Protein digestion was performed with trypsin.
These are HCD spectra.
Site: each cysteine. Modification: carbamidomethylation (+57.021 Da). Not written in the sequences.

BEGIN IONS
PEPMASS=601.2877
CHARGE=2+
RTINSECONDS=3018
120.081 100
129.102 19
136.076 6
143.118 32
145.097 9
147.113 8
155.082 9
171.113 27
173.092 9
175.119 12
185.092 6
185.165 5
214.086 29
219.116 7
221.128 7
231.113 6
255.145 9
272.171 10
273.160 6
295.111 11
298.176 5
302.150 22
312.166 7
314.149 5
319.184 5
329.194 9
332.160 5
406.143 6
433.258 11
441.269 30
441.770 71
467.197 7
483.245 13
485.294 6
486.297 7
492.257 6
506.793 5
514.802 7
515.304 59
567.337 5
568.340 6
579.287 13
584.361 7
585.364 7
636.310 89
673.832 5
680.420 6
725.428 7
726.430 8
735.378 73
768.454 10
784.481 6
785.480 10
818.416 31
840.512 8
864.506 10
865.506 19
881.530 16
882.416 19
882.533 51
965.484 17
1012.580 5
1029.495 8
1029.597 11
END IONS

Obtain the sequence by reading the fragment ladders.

Since the precursor at m/z 601.2877 has charge 2+, its neutral mass is 1200.561 Da.

y ions, from the C-terminus, starting at water plus a proton (19.018):
y1 175.119: +156.101 = R
y2 272.171: +97.052 = P
y3 329.194: +57.023 = G
y4 492.257: +163.063 = Y
y5 579.287: +87.030 = S
y6 636.310: +57.023 = G
y7 735.378: +99.068 = V
y8 882.416: +147.038 = M(+15.99)
From the final y ion to the full peptide (MH+): 319.15 = tentatively R + Y, order unknown

Reading from the N-terminal end, the b series starts at a proton (1.007):
b2 173.092: +172.085 = tentatively A + T, order unknown
b4 467.197: +294.105 = tentatively F + M(+15.99), or M + Y, order unknown

b 173.092 plus y 882.416 differs from the neutral mass plus two protons by 147.07 = F

Partial sequence: <gap 172.085>FM[Oxidation]VGSYGPR.

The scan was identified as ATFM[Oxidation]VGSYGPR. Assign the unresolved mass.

Gap 172.085 -> AT (172.085)
The whole peptide comes to 1200.560 Da, against 1200.561 measured.

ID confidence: 0.99
Ion assignments: 120.081: immonium F | 136.076: immonium Y | 145.097: a2 | 155.082: b2-H2O | 173.092: b2 | 175.119: y1 | 255.145: y2-NH3 | 272.171: y2 | 302.150: b3-H2O | 312.166: y3-NH3 | 329.194: y3 | 467.197: b4 | 492.257: y4 | 579.287: y5 | 636.310: y6 | 735.378: y7 | 818.416: y8-CH4SO | 882.416: y8 | 965.484: y9-CH4SO